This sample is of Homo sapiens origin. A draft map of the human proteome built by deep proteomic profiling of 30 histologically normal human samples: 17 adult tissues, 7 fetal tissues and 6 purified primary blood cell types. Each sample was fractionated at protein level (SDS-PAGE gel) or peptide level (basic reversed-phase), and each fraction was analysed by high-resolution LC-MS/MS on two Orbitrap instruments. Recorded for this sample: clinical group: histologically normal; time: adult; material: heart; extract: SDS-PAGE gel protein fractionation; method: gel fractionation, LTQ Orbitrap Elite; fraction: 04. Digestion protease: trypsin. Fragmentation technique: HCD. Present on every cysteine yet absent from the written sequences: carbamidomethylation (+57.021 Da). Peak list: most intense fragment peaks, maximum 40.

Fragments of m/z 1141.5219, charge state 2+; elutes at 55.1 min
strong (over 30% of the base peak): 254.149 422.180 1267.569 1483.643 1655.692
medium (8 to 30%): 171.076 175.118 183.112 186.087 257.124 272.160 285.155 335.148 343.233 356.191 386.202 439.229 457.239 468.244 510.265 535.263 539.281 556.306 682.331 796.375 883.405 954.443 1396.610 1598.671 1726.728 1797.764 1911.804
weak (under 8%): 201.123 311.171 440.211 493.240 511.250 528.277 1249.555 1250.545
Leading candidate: VTAVNAAGN[Deamidated]SEPSEASNFISCR (very strong)
Molecular formula: C93H148N28O37S | Theoretical neutral mass: 2281.0281 Da | Error: +0.5 ppm | Explained intensity: 87% | Species: Homo sapiens | Measured neutral mass: 2281.029 Da | Order taken from the database: V1-T2, P12-E14
What each peak is: {"175.118": "y1", "335.148": "y2", "422.180": "y3", "535.263": "y4", "682.331": "y5", "796.375": "y6", "883.405": "y7", "954.443": "y8", "1267.569": "y11", "1396.610": "y12", "1483.643": "y13", "1598.671": "y14", "1655.692": "y15", "1726.728": "y16", "1797.764": "y17", "1911.804": "y18", "201.123": "b2", "272.160": "b3", "556.306": "b6", "1249.555": "y11-H2O", "1250.545": "y11-NH3", "183.112": "b2-H2O", "254.149": "b3-H2O", "468.244": "b5-NH3", "539.281": "b6-NH3", "186.087": "internal NA", "257.124": "internal NAA", "285.155": "internal AVN", "356.191": "internal AVNA", "386.202": "internal TAVN"}